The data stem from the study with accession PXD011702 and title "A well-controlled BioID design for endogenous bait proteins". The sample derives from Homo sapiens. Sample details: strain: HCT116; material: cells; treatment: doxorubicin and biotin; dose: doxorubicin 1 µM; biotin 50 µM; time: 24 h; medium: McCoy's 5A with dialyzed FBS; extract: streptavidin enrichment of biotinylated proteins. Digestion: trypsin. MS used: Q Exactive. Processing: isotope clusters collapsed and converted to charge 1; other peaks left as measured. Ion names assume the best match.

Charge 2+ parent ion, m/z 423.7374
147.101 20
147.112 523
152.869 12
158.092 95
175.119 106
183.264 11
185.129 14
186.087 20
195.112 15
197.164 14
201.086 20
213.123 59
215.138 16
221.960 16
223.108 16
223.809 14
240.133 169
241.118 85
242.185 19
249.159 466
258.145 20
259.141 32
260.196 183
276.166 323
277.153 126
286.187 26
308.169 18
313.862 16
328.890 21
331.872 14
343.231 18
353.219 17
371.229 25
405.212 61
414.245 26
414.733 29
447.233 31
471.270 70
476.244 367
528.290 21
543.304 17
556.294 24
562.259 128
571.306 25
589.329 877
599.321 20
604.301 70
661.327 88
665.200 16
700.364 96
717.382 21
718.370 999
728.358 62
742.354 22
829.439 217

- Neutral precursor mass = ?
  845.460 Da. Working: subtract the proton mass 1.00728 from the m/z, then multiply by 2.

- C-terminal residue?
  R = arginine.

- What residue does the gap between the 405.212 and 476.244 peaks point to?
  With a residue mass of 71.037, alanine (A) matches the gap of 71.032.

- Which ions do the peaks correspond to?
  158.092: y1-NH3; 175.119: y1; 185.129: int. IA; 201.086: int. AE; 213.123: b4-NH3++; 240.133: b2-H2O; 241.118: b2-NH3; 258.145: b2; 259.141: y2-NH3; 276.166: y2; 277.153: b5-H2O++; 343.231: a3; 353.219: b3-H2O; 371.229: b3; 405.212: y3; 414.733: precursor-H2O++; 476.244: y4; 571.306: b5; 589.329: y5; 700.364: y6-H2O; 718.370: y6

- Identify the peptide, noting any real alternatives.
  KEIAETR
Confidence in the match: confident